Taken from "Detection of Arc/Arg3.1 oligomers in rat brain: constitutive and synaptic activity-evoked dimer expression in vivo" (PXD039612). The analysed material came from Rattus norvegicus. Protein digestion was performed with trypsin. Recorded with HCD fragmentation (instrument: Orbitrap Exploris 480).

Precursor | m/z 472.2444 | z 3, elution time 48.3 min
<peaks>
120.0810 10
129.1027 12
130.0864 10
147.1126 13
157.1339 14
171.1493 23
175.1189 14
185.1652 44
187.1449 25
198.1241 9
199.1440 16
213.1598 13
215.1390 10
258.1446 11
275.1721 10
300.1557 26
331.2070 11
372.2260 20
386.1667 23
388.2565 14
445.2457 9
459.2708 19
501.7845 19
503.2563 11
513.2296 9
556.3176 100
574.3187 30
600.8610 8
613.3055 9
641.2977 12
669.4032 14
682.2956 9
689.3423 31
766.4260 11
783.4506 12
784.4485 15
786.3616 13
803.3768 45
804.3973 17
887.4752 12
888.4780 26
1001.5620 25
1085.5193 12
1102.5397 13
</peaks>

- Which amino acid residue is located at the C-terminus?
  K, lysine.

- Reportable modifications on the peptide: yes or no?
  No.

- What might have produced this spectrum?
  GAAIDALNDGELQK [0.99]

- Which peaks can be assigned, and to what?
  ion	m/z
y1	147.1126
y2	275.1721
y3	388.2565
y5	574.3187
y6	689.3423
y7	803.3768
y10	1102.5397
y1-H2O	129.1027
y1-NH3	130.0864
y2-NH3	258.1446
y5-H2O	556.3176
y7-NH3	786.3616
y10-NH3	1085.5193
internal AID	300.1557

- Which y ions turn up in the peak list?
  y1, y2, y3, y5, y6, y7 and y10.

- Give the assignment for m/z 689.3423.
  The peak at m/z 689.3423 is the ion y6, which here means the last 6 residues (DGELQK), charge 1+.